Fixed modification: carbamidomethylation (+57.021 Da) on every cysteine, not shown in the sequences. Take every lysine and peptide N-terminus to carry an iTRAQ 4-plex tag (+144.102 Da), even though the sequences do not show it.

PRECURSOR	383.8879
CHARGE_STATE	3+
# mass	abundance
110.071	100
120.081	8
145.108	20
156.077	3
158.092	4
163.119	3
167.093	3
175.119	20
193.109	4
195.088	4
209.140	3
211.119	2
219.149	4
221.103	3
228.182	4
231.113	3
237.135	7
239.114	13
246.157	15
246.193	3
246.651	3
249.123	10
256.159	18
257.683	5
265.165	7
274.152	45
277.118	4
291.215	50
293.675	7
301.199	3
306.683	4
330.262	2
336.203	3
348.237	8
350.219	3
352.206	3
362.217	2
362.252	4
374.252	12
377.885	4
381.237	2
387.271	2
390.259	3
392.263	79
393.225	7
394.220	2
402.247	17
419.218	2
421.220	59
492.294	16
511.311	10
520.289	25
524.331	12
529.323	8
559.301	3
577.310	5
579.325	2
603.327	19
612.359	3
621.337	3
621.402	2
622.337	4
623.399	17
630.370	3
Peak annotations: {"imm H": 110.071, "imm F": 120.081, "tag ion": 145.108, "int TH-CO": 211.119, "int TH-H2O": 221.103, "int TH": 239.114, "a1": 246.157, "y3-H2O++": 256.159, "y3++": 265.165, "b1": 274.152, "y1": 291.215, "y4-H2O++": 306.683, "y2-H2O": 374.252, "precursor-H2O+++": 377.885, "y2": 392.263, "a2": 393.225, "b2": 421.220, "a3": 492.294, "y3-H2O": 511.311, "b3": 520.289, "y3": 529.323, "b4-H2O": 603.327, "y4-H2O": 612.359, "b4": 621.337, "y4": 630.370}
Assignment: EFVTHTK (confidence 99%)
Mods: only the fixed ones; Precursor mass error: -1.3 ppm; Bond coverage: 6 of 6; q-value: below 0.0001; Protein: Cytosol aminopeptidase (Lap3, Q9CPY7); Protein positions: 470-476; Taxon: Mus musculus; Precursor neutral mass: 1148.642 Da; Order not shown by the fragments: none

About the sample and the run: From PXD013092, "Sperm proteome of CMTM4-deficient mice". The material is from Mus musculus. Sample conditions: material: sperm; itraq mix: Cmtm4 knockout and wild type. The peptides result from digestion with trypsin. Analysis was carried out on Q Exactive.